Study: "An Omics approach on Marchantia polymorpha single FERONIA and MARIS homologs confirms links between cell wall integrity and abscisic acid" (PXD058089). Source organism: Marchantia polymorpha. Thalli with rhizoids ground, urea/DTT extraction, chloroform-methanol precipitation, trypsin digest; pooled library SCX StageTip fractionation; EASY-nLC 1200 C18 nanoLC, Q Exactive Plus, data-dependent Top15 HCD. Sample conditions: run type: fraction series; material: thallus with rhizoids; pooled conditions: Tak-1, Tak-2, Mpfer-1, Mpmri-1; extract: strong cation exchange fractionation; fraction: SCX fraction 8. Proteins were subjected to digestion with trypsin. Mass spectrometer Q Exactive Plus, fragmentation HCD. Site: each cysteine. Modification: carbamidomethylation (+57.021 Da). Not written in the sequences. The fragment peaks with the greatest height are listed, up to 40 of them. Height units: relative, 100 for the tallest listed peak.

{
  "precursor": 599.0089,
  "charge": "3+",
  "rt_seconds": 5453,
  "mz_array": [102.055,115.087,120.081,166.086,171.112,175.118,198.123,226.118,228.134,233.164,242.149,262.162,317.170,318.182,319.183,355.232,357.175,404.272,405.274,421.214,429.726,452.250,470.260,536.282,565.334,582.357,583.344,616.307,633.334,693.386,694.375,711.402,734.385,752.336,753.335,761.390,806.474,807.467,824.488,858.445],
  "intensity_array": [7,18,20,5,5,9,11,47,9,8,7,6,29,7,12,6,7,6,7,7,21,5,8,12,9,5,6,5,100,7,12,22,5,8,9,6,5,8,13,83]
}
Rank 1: QLINLELLPQPPYTR (confidence 0.99)
Elemental formula: C83H135N21O23
Calculated mass: 1794.0040 Da
Error: +0.5 ppm
Explained intensity: 78%
Backbone bonds with an ion: 10 of 14
Neutral mass: 1794.005 Da
Residues the ladder does not order: Q1-L2, N4-L5, P12-T14
Explained peaks:
102.055 → E immonium
175.118 → y1
198.123 → int PQ-CO
226.118 → int PQ
228.134 → int IN
242.149 → b2
317.170 → y5++
355.232 → b3
357.175 → int NLE
421.214 → y3-H2O
429.726 → y7++
452.250 → b4-NH3
470.260 → int INLE
536.282 → y4
565.334 → b5-NH3
582.357 → b5
616.307 → y5-NH3
633.334 → y5
693.386 → b6-H2O
694.375 → b6-NH3
711.402 → b6
761.390 → y6
806.474 → b7-H2O
824.488 → b7
858.445 → y7